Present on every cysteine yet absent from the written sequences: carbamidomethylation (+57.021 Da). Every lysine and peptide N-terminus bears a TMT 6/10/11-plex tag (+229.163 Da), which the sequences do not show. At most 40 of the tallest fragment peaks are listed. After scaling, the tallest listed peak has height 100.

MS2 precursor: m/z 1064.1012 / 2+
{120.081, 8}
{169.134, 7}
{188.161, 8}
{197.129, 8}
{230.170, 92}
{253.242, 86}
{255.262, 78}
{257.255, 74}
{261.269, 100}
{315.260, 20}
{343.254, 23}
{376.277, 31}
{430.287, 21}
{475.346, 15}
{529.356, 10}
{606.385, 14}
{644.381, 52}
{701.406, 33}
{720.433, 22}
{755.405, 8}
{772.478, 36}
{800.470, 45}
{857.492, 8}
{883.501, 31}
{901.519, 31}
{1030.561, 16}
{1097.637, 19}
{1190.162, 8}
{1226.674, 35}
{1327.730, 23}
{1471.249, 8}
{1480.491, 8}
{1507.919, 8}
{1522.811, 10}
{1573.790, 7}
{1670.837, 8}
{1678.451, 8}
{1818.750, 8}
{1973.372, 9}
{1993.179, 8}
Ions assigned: 376.277 [y1] | 475.346 [y2] | 606.385 [y3] | 720.433 [y4] | 883.501 [y5] | 1030.561 [y6] | 1226.674 [y8] | 1327.730 [y9] | 343.254 [b1] | 430.287 [b2] | 529.356 [b3] | 644.381 [b4] | 701.406 [b5] | 800.470 [b6] | 901.519 [b7] | 1097.637 [b9] | 315.260 [a1] | 772.478 [a6] | 169.134 [int(PV-CO)] | 197.129 [int(PV)] | 120.081 [imm. F] | 230.170 [tag ion]
Top candidate: ISVDGVTPVFYNMVK [0.99]
PTMs: only the fixed ones | Precursor mass error: +1.3 ppm | Bonds covered: 13 of 14 | Species: Mytilus galloprovincialis | Order not shown by the fragments: P8-V9

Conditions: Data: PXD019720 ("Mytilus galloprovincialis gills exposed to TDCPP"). Taxon: Mytilus galloprovincialis. Recorded for this sample: run type: fraction series; material: gills; mixed conditions: control, solvent control (acetone) and TDCPP 10 µg/L at 7 and 28 days; extract: high pH reversed-phase peptide fraction; fraction: fraction 7. The peptides come from proteins digested with trypsin. Instrument | LTQ Orbitrap Elite.